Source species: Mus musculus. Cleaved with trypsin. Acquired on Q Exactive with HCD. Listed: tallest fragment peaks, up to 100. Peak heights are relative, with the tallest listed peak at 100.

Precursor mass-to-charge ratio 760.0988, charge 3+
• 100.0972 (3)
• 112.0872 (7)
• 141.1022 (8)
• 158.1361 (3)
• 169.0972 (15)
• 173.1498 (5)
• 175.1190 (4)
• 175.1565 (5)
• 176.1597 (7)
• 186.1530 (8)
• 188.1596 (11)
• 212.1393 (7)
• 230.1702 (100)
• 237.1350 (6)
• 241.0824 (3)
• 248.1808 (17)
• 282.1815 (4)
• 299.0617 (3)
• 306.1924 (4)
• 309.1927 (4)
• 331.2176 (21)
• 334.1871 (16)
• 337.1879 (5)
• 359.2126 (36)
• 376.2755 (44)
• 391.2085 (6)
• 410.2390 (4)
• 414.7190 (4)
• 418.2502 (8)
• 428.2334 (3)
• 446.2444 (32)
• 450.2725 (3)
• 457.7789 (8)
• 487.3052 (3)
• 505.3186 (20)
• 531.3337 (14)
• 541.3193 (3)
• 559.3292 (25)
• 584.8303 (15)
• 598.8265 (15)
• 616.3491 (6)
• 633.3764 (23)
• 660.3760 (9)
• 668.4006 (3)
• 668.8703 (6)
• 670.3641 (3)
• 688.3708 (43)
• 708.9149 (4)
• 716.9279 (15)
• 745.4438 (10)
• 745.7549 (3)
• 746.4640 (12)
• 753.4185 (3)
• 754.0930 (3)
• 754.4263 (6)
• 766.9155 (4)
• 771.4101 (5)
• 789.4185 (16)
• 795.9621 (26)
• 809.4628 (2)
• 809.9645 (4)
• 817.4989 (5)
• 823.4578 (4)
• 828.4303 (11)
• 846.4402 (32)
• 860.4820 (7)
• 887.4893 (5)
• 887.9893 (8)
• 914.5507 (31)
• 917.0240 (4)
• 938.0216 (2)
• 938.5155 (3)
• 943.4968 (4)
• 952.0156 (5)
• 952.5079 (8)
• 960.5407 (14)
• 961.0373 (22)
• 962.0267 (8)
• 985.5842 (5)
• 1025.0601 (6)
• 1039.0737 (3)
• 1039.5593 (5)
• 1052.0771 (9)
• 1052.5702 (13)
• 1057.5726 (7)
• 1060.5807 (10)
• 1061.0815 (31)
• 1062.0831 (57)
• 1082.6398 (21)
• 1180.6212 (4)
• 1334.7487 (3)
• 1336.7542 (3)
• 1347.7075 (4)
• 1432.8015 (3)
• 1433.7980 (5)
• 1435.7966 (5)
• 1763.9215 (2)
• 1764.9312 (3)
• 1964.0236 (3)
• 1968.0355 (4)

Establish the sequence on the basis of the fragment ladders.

The precursor sits at m/z 760.0988 with charge 3+, so the neutral mass is 2277.275 Da.

The y-ion series, read from the C-terminus, with a start of 19.018 (water plus a proton):
y1 376.2755: +357.2577 = K(+229.16)
y2 505.3186: +129.0431 = E
y3 633.3764: +128.0578 = Q
y4 746.4640: +113.0876 = L/I
y5 817.4989: +71.0349 = A
y6 914.5507: +97.0518 = P
y7 985.5842: +71.0335 = A
y8 1082.6398: +97.0556 = P
Last y ion to MH+: 1195.64 = an unresolved gap

The b series goes from the N-terminus, and its starting value is a proton (1.007):
b1 359.2126: +358.2053 = E with the terminal +229.16
b2 446.2444: +87.0318 = S
b3 559.3292: +113.0848 = L/I
b4 688.3708: +129.0416 = E
b5 789.4185: +101.0477 = T
b6 846.4402: +57.0217 = G
b7 943.4968: +97.0566 = P

From b 943.4968, y 1082.6398 and the neutral mass: 253.15 = a mass that would fit P + R

The steps fix (tmt)-ESLETGP<gap 253.15>PAPALQEK(tmt), where a mass stands for residues that they leave open. Mass does not tell L from I, so L stands for either.

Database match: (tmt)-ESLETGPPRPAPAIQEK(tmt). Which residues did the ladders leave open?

The gap of 253.15 is PR, calculated 253.154.
The peptide's calculated mass is 2277.273 Da.

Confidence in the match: 99%
Fragment matches: y1 = 376.2755; y2 = 505.3186; y3 = 633.3764; y4 = 746.4640; y5 = 817.4989; y6 = 914.5507; y6++ = 457.7789; y7 = 985.5842; y8 = 1082.6398; y10++ = 668.4006; y11++ = 716.9279; y12++ = 745.4438; y13++ = 795.9621; y14++ = 860.4820; y15++ = 917.0240; y16++ = 960.5407; b1 = 359.2126; b2 = 446.2444; b3 = 559.3292; b4 = 688.3708; b5 = 789.4185; b6 = 846.4402; b7 = 943.4968; b9++ = 598.8265; b13++ = 766.9155; b14++ = 823.4578; b15++ = 887.4893; b16++ = 952.0156; y2-H2O = 487.3052; y3-NH3 = 616.3491; b2-H2O = 428.2334; b3-H2O = 541.3193; b4-H2O = 670.3641; b5-H2O = 771.4101; b6-H2O = 828.4303; b11-NH3 = 1347.7075; a1 = 331.2176; a2 = 418.2502; a3 = 531.3337; a4 = 660.3760; precursor-H2O+++ = 754.0930; precursor-NH3+++ = 754.4263; internal-PA-CO = 141.1022; internal-PA = 169.0972; internal-PAI = 282.1815; internal-PAPA = 337.1879; internal-PAIQ = 410.2390; internal-PAPAI = 450.2725; immonium R-NH3 = 112.0872; whole tag = 230.1702; b15++ isotope = 887.9893; y16++ isotope = 961.0373